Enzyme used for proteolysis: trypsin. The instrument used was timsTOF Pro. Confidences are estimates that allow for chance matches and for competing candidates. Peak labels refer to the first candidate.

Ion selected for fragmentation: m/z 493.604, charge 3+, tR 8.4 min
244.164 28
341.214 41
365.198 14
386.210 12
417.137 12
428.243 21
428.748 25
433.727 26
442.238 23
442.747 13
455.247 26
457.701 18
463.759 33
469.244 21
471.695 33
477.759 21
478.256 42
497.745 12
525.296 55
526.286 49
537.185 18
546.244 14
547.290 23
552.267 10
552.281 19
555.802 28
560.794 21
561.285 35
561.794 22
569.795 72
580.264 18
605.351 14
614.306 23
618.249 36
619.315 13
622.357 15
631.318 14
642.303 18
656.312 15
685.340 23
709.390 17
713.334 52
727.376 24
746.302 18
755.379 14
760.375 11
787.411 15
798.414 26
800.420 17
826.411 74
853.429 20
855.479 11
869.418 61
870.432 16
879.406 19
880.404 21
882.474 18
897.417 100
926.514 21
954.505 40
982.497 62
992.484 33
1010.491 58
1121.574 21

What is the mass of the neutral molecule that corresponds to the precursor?
First m/z − 1.00728, then × 3: 1477.790 Da.

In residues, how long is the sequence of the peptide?
Residue count: 13.

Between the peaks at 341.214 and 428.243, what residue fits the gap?
Observed difference: 87.029. Matching residue: serine (S). Residue mass: 87.032.

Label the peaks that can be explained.
244.16: y2 +PK; 341.21: y3 +P; 428.24: y4 +S; 525.30: y5 +P; 619.32: y11++; 442.24: b7++; 954.51: b8 +A; 477.76: b8++; 526.29: b9++ +P; 569.80: b10++ +S; 656.31: b5-NH3; 433.73: b7-NH3++; 469.24: b8-NH3++; 1121.57: b10-NH3; 560.79: b10-H2O++; 561.29: b10-NH3++; 926.51: a8

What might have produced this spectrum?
{"KLC[Carbamidomethyl]DRPLAPSPPK": "firm"}

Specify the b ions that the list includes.
b7, b8, b9 and b10.

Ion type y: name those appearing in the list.
y2, y3, y4, y5 and y11.

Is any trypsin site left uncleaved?
1, namely after K1.

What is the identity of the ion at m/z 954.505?
The ion b8 gives the peak at m/z 954.505; it corresponds to the first 8 residues (KLCDRPLA), charge 1+.